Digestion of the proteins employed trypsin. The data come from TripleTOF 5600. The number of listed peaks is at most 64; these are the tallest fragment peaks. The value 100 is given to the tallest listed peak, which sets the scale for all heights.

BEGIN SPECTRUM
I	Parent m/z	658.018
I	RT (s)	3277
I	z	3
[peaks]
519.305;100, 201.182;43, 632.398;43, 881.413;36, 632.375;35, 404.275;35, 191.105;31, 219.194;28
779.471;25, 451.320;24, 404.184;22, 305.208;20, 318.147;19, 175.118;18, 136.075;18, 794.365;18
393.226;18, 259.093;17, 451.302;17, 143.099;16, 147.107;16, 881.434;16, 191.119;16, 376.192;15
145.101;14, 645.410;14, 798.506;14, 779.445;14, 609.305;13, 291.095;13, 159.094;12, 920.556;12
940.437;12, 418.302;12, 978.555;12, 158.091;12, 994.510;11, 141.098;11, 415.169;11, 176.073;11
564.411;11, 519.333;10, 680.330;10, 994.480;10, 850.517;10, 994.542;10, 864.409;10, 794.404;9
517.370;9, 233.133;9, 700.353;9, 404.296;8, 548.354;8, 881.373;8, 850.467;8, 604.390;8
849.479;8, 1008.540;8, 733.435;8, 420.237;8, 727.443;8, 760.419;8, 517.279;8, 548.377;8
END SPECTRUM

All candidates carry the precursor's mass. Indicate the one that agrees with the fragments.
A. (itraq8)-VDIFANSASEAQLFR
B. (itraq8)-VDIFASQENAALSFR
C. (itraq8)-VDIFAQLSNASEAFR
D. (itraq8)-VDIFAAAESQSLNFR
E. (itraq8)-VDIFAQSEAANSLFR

The answer is C. b and y ions with a match: 5 for A, 5 for B, 12 for C, 5 for D and 7 for E.

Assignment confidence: 99%
Matched peaks: 158.091 y1-NH3, 175.118 y1, 376.192 y3-NH3, 393.226 y3, 404.275 b1, 519.305 b2, 604.390 a3, 609.305 y5, 632.398 b3, 680.330 y6, 779.471 b4, 794.365 y7, 881.413 y8, 978.555 b6, 994.510 y9